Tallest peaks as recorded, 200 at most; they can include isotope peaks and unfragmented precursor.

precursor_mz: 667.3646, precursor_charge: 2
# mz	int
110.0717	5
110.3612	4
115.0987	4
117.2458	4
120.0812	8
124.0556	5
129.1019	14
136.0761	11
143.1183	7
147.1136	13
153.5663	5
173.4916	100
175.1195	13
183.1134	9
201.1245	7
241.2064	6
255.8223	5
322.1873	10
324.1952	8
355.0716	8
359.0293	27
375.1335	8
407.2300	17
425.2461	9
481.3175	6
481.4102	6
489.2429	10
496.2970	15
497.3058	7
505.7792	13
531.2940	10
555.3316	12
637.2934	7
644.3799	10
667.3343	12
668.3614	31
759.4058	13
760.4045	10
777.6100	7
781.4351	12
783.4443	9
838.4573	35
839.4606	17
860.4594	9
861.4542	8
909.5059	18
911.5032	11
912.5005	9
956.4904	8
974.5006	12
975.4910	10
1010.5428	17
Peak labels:
y1 +R	175.1195
y4 +HLA	496.2970
y7 +LGD	781.4351
y8 +G	838.4573
y9 +A	909.5059
y10 +T	1010.5428
y10^2	505.7792
b3 +(pyro)-QIV	324.1952
b4 +T	425.2461
b10	975.4910
b4-H2O	407.2300
int HLA	322.1873
immonium H	110.0717
y8 isotope	839.4606
Suggested sequence: (pyro)-QIVTAGLGDHLAR - high
Chemical formula: C58H96N18O18
Mass error: -0.3 ppm
Intensity explained: 31%
Cleavages seen: 7 of 12
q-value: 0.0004
Source protein: Probable ATP-dependent RNA helicase DHX37 (DHX37, Q8IY37)

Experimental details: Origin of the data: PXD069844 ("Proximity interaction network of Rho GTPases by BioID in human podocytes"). The sample was taken from Homo sapiens. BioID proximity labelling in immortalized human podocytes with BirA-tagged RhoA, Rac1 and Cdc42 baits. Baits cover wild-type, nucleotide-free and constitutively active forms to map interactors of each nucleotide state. Peptides were produced with trypsin as the protease. Acquired on Orbitrap Fusion.